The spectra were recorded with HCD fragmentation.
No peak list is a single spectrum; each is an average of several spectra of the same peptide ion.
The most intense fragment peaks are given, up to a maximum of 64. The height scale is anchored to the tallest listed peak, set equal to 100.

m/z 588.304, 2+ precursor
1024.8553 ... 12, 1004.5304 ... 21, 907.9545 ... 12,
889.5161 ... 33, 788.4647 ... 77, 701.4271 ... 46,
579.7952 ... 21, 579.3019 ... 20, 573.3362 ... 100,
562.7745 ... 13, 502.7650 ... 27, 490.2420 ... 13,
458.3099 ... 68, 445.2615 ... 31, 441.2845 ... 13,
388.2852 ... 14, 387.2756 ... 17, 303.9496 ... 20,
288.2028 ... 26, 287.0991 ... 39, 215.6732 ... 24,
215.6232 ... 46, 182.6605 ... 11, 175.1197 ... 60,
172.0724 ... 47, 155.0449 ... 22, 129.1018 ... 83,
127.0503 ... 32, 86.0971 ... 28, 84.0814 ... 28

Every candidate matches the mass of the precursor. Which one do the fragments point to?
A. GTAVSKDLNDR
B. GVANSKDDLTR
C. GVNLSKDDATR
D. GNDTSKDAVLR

Answer: D
Looking at matched b and y ions, we get 1 for A, 1 for B, 1 for C and 13 for D.

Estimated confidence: very strong, 99%
Matched peaks: 84.0814 K-NH3 immonium; 86.0971 L/I immonium; 155.0449 b2-NH3; 172.0724 b2; 175.1197 y1; 287.0991 b3; 288.2028 y2; 387.2756 y3; 441.2845 y4-NH3; 445.2615 y8²⁺; 458.3099 y4; 502.7650 y9²⁺; 573.3362 y5; 579.3019 precursor-H2O²⁺; 579.7952 precursor-NH3²⁺; 701.4271 y6; 788.4647 y7; 889.5161 y8; 1004.5304 y9